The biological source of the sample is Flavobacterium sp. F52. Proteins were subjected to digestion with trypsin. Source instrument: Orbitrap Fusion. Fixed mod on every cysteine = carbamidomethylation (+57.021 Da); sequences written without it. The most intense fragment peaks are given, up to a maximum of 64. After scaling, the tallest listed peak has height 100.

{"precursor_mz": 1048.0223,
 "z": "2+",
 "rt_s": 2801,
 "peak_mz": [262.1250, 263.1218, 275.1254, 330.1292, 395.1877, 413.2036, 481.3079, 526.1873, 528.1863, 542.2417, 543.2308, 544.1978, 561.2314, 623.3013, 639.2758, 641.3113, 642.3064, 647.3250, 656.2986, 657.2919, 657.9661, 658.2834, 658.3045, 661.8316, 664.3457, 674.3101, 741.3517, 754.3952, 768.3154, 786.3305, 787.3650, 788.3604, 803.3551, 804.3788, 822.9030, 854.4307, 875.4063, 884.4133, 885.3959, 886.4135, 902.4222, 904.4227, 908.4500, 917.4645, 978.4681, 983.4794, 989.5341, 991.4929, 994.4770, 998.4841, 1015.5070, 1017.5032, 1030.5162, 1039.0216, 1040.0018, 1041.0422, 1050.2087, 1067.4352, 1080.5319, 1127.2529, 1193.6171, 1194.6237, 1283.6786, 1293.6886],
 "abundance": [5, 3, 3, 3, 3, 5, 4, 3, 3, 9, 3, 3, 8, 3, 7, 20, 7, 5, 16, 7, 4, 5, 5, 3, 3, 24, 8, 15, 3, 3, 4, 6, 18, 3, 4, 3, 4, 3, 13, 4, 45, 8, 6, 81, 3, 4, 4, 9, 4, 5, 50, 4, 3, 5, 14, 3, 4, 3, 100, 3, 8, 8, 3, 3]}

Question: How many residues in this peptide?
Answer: Number of residues: 18.

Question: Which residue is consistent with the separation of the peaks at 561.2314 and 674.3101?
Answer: The spacing comes out at 113.0787. That corresponds to leucine or isoleucine (L/I), residue mass 113.0841.

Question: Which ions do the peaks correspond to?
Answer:
m/z 413.20: internal-PDSI
m/z 542.24: internal-PDSIE
m/z 544.20: b5-17
m/z 561.23: b5
m/z 641.31: internal-PDSIEV
m/z 656.30: b6-18
m/z 657.29: b6-17
m/z 674.31: b6
m/z 741.35: y6
m/z 786.33: b7-17
m/z 803.36: b7
m/z 854.43: y7
m/z 884.41: b8-18
m/z 885.40: b8-17
m/z 902.42: b8
m/z 908.45: y16-18(2+)
m/z 917.46: y16(2+)
m/z 983.48: y8
m/z 998.48: b9-17
m/z 1015.51: b9
m/z 1039.02: precursor-18(2+)
m/z 1080.53: y9
m/z 1193.62: y10
m/z 1194.62: y10 13C

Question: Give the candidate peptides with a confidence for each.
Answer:
1. NFPDSIEVIPELANDFFK | 0.99

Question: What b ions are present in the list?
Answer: b5, b6, b7, b8 and b9.

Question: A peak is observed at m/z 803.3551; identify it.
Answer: Ion: b7. m/z: 803.3551. Corresponds to the first 7 residues (NFPDSIE), charge 1+.